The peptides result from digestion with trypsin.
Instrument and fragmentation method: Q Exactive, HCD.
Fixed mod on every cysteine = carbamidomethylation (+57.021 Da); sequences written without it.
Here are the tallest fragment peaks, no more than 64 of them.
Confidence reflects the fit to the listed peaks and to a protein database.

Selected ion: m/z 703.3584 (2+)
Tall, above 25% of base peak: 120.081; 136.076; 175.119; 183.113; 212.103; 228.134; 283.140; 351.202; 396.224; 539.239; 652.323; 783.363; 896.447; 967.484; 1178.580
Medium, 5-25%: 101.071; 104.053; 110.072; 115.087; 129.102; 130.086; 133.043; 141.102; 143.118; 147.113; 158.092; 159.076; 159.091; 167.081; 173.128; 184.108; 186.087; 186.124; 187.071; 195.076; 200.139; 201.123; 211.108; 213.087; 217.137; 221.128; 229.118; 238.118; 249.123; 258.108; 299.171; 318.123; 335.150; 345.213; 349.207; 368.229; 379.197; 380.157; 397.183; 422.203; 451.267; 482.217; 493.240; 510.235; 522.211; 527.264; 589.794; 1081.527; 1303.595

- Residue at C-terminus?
  R, arginine.

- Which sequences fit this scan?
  {"INPNALMIGFCR": "confident, 99%"}

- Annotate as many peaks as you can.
  int. PNA (283.140); int. NP (212.103); y6 (783.363); y4 (539.239); y5 (652.323); y7 (896.447); y10 (1178.580); y8 (967.484); imm F (120.081); b2 (228.134); y1 (175.119); int. PNAL (396.224); b2-NH3 (211.108); y9 (1081.527); int. NP-CO (184.108); y10^2+ (589.794); a2 (200.139); y2-NH3 (318.123); int. PNALM (527.264); b5-NH3 (493.240); int. NA (186.087); y3 (482.217); y1-NH3 (158.092); int. NAL (299.171); y2 (335.150); imm M (104.053); b4-NH3 (422.203); y4-NH3 (522.211); int. NPNA (397.183); imm C(cam) (133.043)

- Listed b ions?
  b2.